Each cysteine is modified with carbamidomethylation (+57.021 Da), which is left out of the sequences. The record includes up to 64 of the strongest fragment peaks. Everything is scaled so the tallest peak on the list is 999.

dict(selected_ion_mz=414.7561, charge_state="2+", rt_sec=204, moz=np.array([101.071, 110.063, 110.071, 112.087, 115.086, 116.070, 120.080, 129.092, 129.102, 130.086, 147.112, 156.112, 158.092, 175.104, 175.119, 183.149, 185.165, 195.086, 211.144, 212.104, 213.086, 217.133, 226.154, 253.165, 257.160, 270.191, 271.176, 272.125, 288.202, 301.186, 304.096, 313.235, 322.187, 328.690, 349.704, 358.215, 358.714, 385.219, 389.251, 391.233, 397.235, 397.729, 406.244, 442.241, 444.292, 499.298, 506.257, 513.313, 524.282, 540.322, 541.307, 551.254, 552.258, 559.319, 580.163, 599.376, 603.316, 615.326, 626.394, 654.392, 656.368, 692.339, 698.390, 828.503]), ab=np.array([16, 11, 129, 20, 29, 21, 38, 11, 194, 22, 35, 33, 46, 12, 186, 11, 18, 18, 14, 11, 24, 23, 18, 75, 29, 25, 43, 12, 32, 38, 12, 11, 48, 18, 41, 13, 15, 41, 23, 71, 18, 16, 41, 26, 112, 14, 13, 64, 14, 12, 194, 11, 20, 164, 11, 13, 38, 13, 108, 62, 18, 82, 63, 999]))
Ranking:
* LRDGVIR (confidence 0.50)
* LRDGVLR (confidence 0.50)
Leucine and isoleucine cannot be told apart here.
Peak annotations for the first candidate: y1 at 175.119 | y2 at 288.202 | y4 at 444.292 | y5 at 559.319 | y6²⁺ at 358.215 | b2 at 270.191 | b3 at 385.219 | b4 at 442.241 | b5 at 541.307 | b6 at 654.392 | y1-NH3 at 158.092 | y2-NH3 at 271.176 | y6-NH3 at 698.390 | y6-NH3²⁺ at 349.704 | b2-NH3 at 253.165 | b5-NH3 at 524.282 | a5 at 513.313 | a6 at 626.394 | p-NH3²⁺ at 406.244 | p at 828.503 | int. DGV at 272.125 | imm R-NH3 at 112.087

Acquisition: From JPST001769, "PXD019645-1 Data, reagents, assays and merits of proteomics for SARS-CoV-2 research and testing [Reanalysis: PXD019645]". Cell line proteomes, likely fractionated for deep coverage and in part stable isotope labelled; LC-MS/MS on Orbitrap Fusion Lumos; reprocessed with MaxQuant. Protease used: trypsin. Instrument of acquisition: Orbitrap Fusion Lumos.